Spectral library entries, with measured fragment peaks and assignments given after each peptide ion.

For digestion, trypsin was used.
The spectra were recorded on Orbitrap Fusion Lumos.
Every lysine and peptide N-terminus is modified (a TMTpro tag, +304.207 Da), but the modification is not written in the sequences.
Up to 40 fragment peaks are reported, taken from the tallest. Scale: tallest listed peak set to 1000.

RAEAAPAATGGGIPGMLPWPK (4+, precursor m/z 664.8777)
125.071 44 | 155.081 153 int. PG | 159.091 41 imm W | 226.822 127 |
230.169 31 | 256.144 150 int. PW-CO | 258.127 33 | 274.690 46 y2++ |
284.139 167 int. PW | 286.121 185 int. PGM | 305.214 29 whole tag | 371.210 79 |
388.286 29 | 394.889 38 | 399.206 25 int. IPGM | 416.257 44 y4++ |
451.320 117 y1+ | 486.282 50 b7++ | 521.801 89 b8++ | 547.370 46 |
548.372 1000 y2+ | 572.324 79 b9++ | 600.835 68 b10++ | 629.345 146 b11++ |
643.858 42 | 648.851 32 b12-H2O++ | 657.358 30 | 657.857 900 b12++ |
700.402 151 y10++ | 714.399 490 b13++ | 734.451 65 y3+ | 791.436 188 b15++ |
803.469 51 b5+ | 831.503 211 y4+ | 842.961 35 | 856.955 50 b16++ |
1042.595 28 b8+ | 1314.708 96 b12+ | 1399.798 82 y10+ | 1427.785 87 b13+
Est. probability: 0.99

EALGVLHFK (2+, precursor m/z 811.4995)
226.822 560 | 230.170 178 | 305.214 123 whole tag | 388.288 78 |
406.262 64 a1+ | 434.257 347 b1+ | 451.319 369 y1+ | 505.294 247 b2+ |
580.329 54 | 598.387 524 y2+ | 618.378 244 b3+ | 675.399 327 b4+ |
693.419 35 | 734.443 36 | 735.446 578 y3+ | 738.429 35 |
745.435 44 | 746.472 148 a5+ | 774.467 571 b5+ | 802.490 82 precursor-H2O++ |
848.530 337 y4+ | 849.511 41 | 887.550 545 b6+ | 947.597 50 y5+ |
996.617 92 a7+ | 1004.621 266 y6+ | 1024.609 332 b7+ | 1117.704 140 y7+ |
1143.685 62 a8+ | 1171.682 123 b8+ | 1188.735 182 y8+ | 1189.691 55 |
1317.783 57 | 1392.824 137 | 1448.854 55 | 1449.855 76 |
1460.863 268 | 1462.850 245 | 1464.864 446 | 1466.872 1000
Est. probability: 0.99

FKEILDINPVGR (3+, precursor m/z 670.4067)
226.811 286 | 226.827 978 | 230.170 123 | 243.425 95 |
305.215 114 whole tag | 360.029 121 | 411.234 101 y4-NH3+ | 428.262 155 y4+ |
451.321 247 | 452.284 134 b1+ | 507.318 264 b3++ | 542.306 173 y5+ |
566.354 92 | 620.401 131 b5++ | 647.880 121 | 655.387 780 y6+ |
663.403 138 | 677.915 640 b6++ | 689.373 105 | 734.459 158 b7++ |
745.428 126 | 770.409 125 y7+ | 779.466 173 y11++ | 791.478 244 b8++ |
861.414 97 | 883.499 174 y8+ | 890.523 107 | 924.537 516 |
925.538 669 | 927.546 1000 | 996.583 109 y9+ | 1156.051 95 |
1197.693 117 | 1199.713 119 | 1636.847 103 | 1673.145 94 |
1690.944 325 | 1694.971 119 | 1695.938 98 | 1698.961 408
Est. probability: 0.99

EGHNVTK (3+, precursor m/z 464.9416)
110.071 397 imm H | 226.817 182 | 226.832 41 | 230.170 99 |
232.177 63 | 291.669 53 | 300.675 872 | 305.214 158 whole tag |
314.672 823 b3++ | 355.070 88 | 357.696 154 | 371.694 1000 b4++ |
398.717 161 | 407.231 92 | 420.241 80 | 430.088 50 |
434.257 157 b1+ | 451.320 431 y1+ | 491.278 776 b2+ | 508.342 105 |
552.368 897 y2+ | 562.352 45 | 600.342 123 a3+ | 617.338 72 |
619.349 49 | 619.851 50 | 624.371 33 | 628.338 276 b3+ |
651.438 231 y3+ | 661.418 47 | 678.398 32 | 699.414 34 |
742.375 83 b4+ | 765.481 111 y4+ | 767.446 249 | 771.456 273 |
773.461 453 | 1074.536 41 | 1082.575 53 | 1155.800 34
Est. probability: 0.99